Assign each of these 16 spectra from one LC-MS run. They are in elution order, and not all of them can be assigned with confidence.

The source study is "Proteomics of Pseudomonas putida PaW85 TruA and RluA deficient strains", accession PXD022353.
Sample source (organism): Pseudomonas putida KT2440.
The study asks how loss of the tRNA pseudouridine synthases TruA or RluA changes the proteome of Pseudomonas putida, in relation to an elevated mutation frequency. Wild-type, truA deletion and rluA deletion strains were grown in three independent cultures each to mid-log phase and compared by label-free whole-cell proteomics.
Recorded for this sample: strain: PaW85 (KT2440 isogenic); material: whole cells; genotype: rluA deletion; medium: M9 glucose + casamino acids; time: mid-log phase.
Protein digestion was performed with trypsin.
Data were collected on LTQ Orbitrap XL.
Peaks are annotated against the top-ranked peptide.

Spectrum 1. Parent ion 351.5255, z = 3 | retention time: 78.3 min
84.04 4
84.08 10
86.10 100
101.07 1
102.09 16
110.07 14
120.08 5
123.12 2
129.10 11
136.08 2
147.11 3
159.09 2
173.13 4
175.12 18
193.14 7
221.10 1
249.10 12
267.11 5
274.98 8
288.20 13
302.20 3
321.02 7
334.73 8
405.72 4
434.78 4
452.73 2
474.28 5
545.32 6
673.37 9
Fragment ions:
175.12 y1
288.20 y2
474.28 y3
545.32 y4
673.37 y5
405.72 y6++
249.10 int(EH-H2O)
267.11 int(EH)
84.04 imm. E-H2O
86.10 imm. L/I
101.07 imm. Q
110.07 imm. H
159.09 imm. W
Peptide call: LEHQAWLR (confidence 0.99)

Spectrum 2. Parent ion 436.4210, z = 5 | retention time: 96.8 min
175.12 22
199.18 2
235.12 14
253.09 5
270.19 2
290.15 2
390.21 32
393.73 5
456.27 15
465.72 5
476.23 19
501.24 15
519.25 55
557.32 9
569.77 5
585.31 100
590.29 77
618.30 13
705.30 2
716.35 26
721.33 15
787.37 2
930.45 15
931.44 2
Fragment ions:
175.12 y1
290.15 y2
476.23 y3
705.30 y5
930.45 y7
465.72 y7++
501.24 y8++
569.77 y9++
618.30 y10++
199.18 a2
Peptide call: LLDHTTVYPHAPKNDWDR (confidence 0.90)
Further peaks fit a co-eluting peptide: RLWEMAENTR/3 at m/z 435.88, with b2 270.19, y3 390.21, b3 456.27, y4 519.25, b4 585.31, y5 590.29, b5 716.35, y6 721.33

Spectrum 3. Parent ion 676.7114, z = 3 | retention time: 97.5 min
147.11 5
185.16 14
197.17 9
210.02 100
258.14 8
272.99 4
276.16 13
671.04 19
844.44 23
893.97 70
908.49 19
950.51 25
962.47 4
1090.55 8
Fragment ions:
147.11 y1
276.16 y2
962.47 y8
1090.55 y9
844.44 y15++
893.97 y16++
950.51 y17++
258.14 y2-H2O
671.04 parent-NH3+++
Peptide call: KIVAEQLGVKEEEVTVEK (confidence 0.90)

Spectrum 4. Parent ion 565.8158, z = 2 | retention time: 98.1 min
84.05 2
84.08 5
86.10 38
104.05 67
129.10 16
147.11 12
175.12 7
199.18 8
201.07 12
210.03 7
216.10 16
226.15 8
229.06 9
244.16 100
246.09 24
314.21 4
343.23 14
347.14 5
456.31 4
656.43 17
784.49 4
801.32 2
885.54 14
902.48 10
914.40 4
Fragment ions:
147.11 y1
244.16 y2
343.23 y3
456.31 y4
656.43 y6
784.49 y7
885.54 y8
246.09 b2
347.14 b3
129.10 y1-H2O
226.15 y2-H2O
229.06 b2-NH3
216.10 int(NT)
314.21 int(SII)
84.05 imm. Q-NH3
84.08 imm. K-NH3
86.10 imm. L/I
104.05 imm. M
Peptide call: MNTQSIIVPK (confidence 0.99)

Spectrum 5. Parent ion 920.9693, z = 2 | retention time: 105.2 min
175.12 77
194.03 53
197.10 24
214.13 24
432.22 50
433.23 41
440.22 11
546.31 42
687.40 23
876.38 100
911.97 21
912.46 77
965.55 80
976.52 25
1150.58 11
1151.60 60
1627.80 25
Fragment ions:
175.12 y1
965.55 y8
1627.80 y14
214.13 b2
440.22 b4
876.38 b8
197.10 b2-NH3
911.97 parent-H2O++
912.46 parent-NH3++
Peptide call: GRPEYSADVQAHLLER (confidence 0.90)

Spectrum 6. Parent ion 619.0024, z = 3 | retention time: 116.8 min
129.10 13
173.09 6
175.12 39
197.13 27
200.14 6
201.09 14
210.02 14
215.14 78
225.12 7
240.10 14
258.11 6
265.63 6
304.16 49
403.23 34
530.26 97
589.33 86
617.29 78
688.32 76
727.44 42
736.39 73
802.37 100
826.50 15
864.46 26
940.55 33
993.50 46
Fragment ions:
175.12 y1
304.16 y2
530.26 y4
265.63 y4++
617.29 y5
688.32 y6
802.37 y7
201.09 b2
727.44 b7
826.50 b8
940.55 b9
173.09 a2
197.13 int(TI-H2O)
200.14 int(KA)
215.14 int(TI)
Peptide call: AELKATIVNLNASPEER (confidence 0.99)

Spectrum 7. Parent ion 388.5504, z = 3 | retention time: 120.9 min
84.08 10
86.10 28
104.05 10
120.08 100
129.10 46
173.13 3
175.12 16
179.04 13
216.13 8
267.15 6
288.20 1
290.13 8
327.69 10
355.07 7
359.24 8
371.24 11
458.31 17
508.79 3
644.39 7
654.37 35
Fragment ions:
175.12 y1
371.24 y3
654.37 y5
327.69 y5++
508.79 y8++
267.15 a2
216.13 int(SK)
84.08 imm. K-NH3
120.08 imm. F
Peptide call: FFSKPWPVR (confidence 0.98)

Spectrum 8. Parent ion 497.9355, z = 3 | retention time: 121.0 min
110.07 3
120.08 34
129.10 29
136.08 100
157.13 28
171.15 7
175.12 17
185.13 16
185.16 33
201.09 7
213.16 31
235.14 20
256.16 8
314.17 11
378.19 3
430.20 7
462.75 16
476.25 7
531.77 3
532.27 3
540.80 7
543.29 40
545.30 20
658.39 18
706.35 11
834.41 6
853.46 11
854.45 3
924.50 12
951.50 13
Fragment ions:
175.12 y1
545.30 y4
658.39 y5
430.20 b4
543.29 b5
706.35 b6
834.41 b7
157.13 int(AL-CO)
185.13 int(AL)
476.25 int(ALYQ)
136.08 imm. Y
Peptide call: RSDALYQIQLER (confidence 0.50); or RSDALYQLQLER (confidence 0.50)

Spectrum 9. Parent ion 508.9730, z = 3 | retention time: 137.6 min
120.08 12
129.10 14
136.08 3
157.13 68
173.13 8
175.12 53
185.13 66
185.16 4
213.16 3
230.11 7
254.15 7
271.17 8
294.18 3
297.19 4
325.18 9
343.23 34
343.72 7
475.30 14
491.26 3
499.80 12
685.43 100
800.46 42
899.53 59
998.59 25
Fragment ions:
175.12 y1
475.30 y4
685.43 y6
800.46 y7
899.53 y8
998.59 y9
499.80 y9++
185.13 b2
157.13 a2
185.16 int(LV-CO)
213.16 int(LV)
230.11 int(AGT)
Peptide call: LAAGTLVVDPLTAKR (confidence 0.99)

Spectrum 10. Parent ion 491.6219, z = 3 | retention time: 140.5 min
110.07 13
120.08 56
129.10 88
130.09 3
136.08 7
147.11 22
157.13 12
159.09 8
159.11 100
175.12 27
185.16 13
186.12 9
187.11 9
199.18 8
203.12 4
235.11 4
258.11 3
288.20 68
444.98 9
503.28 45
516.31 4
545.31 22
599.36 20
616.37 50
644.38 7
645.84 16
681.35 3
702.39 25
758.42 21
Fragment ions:
147.11 y1
159.11 y3++
503.28 y5
616.37 y6
599.36 y12++
545.31 b5
644.38 b6
758.42 b7
129.10 y1-H2O
130.09 y1-NH3
258.11 int(ADA)
Peptide call: KM[Oxidation]LVGVNVLADAVK (confidence 0.99)

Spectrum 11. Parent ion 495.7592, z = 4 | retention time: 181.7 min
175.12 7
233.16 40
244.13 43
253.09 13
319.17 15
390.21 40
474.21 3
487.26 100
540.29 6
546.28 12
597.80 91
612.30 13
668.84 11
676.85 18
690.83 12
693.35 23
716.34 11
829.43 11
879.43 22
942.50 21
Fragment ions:
175.12 y1
319.17 y3
390.21 y4
487.26 y5
244.13 y5++
474.21 b4
716.34 b6
829.43 b7
942.50 b8
540.29 b9++
597.80 b10++
690.83 b11++
253.09 int(HD)
Peptide call: MRADLEIIHDWIPAGSR (confidence 0.99)

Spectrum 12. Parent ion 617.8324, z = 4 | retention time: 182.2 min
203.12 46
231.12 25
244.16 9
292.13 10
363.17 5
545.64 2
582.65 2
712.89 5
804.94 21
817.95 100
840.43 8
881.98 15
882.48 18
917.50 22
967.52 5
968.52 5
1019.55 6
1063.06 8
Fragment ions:
840.43 y7
712.89 y12++
817.95 y14++
545.64 y14+++
881.98 y15++
917.50 y16++
1019.55 y18++
1063.06 y19++
231.12 b2
203.12 a2
292.13 int(SGF)
363.17 int(SGFA)
882.48 y15++ isotope
Peptide call: VMLSGFAQPISLRLDHLNETAR (confidence 0.90)

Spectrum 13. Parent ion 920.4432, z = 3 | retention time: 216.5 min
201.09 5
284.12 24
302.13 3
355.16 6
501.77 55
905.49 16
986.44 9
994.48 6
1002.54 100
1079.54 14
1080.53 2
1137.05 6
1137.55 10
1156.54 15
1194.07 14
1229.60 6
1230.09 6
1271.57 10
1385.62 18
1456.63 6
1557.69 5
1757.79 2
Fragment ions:
905.49 y8
1002.54 y9
501.77 y9++
994.48 y17++
1079.54 y19++
1137.05 y20++
1194.07 y21++
1229.60 y22++
201.09 b2
302.13 b3
1757.79 b16
284.12 b3-H2O
355.16 b4-H2O
1137.55 y20++ isotope
Peptide call: EATANDGLDELREDLDPPGYLAWAK (confidence 0.90)

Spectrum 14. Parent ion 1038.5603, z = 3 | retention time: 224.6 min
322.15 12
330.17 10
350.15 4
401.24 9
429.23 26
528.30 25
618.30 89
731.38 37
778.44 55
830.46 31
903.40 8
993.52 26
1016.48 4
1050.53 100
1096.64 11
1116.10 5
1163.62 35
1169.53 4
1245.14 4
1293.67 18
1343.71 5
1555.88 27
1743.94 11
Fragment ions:
618.30 y6
731.38 y7
830.46 y8
993.52 y9
1050.53 y10
1163.62 y11
1743.94 y17
1116.10 y22++
1293.67 y25++
330.17 b3
429.23 b4
528.30 b5
401.24 a4
Peptide call: LTDVVVQQGSQSKPLAEGLLGYVLPGASMR (confidence 0.90)

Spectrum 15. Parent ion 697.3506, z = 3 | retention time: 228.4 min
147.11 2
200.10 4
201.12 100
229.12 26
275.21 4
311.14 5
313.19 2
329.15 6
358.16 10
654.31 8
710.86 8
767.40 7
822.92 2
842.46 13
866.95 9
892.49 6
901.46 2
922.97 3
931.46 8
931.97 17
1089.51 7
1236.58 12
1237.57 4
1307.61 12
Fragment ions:
147.11 y1
275.21 y2
901.46 y7
1089.51 y9
1236.58 y10
1307.61 y11
654.31 y11++
710.86 y12++
767.40 y13++
866.95 y15++
931.46 y16++
229.12 b2
358.16 b3
822.92 y14-NH3++
922.97 y16-NH3++
201.12 a2
200.10 int(AQ)
311.14 int(EAQ-H2O)
313.19 int(AQL)
329.15 int(EAQ)
931.97 y16++ isotope
Peptide call: DIEAQLLAFGMHWSSEKK (confidence 0.99)

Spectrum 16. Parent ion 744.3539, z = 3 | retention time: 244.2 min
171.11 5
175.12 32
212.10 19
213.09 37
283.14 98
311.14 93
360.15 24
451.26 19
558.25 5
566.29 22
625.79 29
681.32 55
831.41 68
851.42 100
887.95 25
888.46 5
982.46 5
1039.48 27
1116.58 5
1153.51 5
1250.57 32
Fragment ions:
175.12 y1
451.26 y3
566.29 y4
681.32 y5
851.42 y7
982.46 y8
1039.48 y9
1250.57 y11
625.79 y11++
311.14 b2
283.14 a2
171.11 int(GI)
212.10 int(PN)
213.09 int(PD)
360.15 int(PDF)
558.25 int(PDFPT)
Peptide call: YFLPDFPTPNGMGIDDYLR (confidence 0.99)